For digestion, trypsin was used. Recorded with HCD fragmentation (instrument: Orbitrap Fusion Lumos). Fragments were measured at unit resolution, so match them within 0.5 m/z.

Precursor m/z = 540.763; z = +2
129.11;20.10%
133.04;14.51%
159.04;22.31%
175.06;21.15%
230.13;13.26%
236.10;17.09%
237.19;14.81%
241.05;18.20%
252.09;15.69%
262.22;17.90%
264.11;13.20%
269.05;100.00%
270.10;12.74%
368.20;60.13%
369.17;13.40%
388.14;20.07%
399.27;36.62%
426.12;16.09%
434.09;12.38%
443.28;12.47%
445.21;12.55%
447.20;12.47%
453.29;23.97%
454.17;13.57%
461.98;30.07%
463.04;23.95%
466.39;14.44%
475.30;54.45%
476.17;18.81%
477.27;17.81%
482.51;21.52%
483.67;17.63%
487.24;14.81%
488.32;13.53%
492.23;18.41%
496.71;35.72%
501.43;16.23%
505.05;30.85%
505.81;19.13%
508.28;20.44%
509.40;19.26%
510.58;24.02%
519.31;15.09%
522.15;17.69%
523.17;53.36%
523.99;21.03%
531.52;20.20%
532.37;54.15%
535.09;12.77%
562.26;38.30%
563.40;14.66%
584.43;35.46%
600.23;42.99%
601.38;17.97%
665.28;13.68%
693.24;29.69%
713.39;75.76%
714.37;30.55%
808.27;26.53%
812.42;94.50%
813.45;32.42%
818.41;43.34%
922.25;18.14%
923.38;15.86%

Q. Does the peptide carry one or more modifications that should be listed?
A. None.

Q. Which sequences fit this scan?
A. MHVLHCQGR - 99%

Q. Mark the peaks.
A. 175.06 [y1]; 241.05 [a2]; 269.05 [b2]; 368.20 [b3]; 369.17 [b3 13C]; 475.30 [y8++]; 600.23 [y5]; 601.38 [y5 13C]; 713.39 [y6]; 714.37 [y6 13C]; 812.42 [y7]; 813.45 [y7 13C]